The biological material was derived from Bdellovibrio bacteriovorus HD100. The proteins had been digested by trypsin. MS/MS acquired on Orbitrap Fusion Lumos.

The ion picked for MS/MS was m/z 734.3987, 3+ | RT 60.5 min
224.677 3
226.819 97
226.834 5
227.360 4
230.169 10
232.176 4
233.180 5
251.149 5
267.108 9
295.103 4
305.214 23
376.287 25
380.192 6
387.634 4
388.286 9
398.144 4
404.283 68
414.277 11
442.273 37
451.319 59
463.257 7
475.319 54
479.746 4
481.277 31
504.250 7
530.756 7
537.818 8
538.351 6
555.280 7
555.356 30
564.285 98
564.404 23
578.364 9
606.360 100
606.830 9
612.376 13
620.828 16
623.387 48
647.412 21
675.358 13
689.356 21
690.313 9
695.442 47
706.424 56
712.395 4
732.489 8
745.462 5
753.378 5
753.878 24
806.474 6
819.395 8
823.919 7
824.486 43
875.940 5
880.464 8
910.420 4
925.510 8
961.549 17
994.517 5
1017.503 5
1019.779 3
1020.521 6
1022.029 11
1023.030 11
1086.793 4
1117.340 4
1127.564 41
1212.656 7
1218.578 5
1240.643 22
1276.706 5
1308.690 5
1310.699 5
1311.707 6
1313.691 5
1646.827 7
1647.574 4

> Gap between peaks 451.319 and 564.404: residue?
Difference 113.085, in line with leucine or isoleucine (L/I) (residue mass 113.084).

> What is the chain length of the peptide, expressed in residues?
A total of 14 residues.

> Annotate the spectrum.
  251.149 int IH
  267.108 int HE
  305.214 tag ion
  380.192 int IHE
  414.277 a1
  442.273 b1
  451.319 y1
  463.257 b6(2+)
  481.277 y5(2+)
  537.818 y6(2+)
  555.280 b8-18(2+)
  555.356 b2
  564.285 b8(2+)
  564.404 y2
  612.376 b3
  620.828 b9(2+)
  689.356 b10(2+)
  695.442 y3
  753.878 b11(2+)
  806.474 y4-18
  819.395 b12(2+)
  823.919 y12(2+)
  824.486 y4
  875.940 b13(2+)
  880.464 y13(2+)
  925.510 b6
  961.549 y5
  994.517 b7-18
  1127.564 b8
  1212.656 a9
  1240.643 b9
  1646.827 y12

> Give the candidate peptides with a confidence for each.
- (+304.21)-HIGPTDSDIHEMLK(+304.21) | 99%

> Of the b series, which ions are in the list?
b1, b2, b3, b6, b8, b9, b10, b11, b12 and b13.

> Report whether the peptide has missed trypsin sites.
The peptide contains none.